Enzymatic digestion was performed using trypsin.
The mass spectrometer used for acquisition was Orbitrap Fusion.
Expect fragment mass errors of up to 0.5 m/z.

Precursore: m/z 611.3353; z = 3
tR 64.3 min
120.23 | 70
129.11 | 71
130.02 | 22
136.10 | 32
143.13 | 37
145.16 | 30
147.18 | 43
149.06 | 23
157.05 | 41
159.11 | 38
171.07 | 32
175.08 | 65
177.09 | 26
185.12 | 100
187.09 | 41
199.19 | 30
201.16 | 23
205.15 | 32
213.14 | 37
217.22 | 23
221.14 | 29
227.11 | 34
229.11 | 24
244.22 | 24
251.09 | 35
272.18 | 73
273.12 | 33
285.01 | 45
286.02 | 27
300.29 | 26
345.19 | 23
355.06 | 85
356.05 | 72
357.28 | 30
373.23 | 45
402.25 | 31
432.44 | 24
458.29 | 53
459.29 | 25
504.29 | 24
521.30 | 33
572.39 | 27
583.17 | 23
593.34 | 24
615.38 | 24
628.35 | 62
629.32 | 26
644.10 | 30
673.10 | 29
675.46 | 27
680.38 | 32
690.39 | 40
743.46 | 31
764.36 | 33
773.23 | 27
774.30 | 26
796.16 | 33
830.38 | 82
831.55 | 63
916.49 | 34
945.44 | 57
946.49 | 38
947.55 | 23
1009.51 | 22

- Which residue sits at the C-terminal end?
  Lysine (K)

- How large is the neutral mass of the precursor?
  Neutral mass: 1830.984 Da; formula: (m/z − 1.00728) × 3.

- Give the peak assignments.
  a1 or y1-H2O 129.11
immonium Y 136.10
y1 147.18
b4++ 229.11
b2 244.22
y4-H2O 504.29
y5 593.34
y6 690.39
b8 or y8 916.49

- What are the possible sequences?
  RSNVDTDQIIPAVYLK
Chance of being right: 99%
Lower-ranked matches: -

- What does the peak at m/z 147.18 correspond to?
  At m/z 147.18: y1, corresponding to the last residue (K), charge 1+.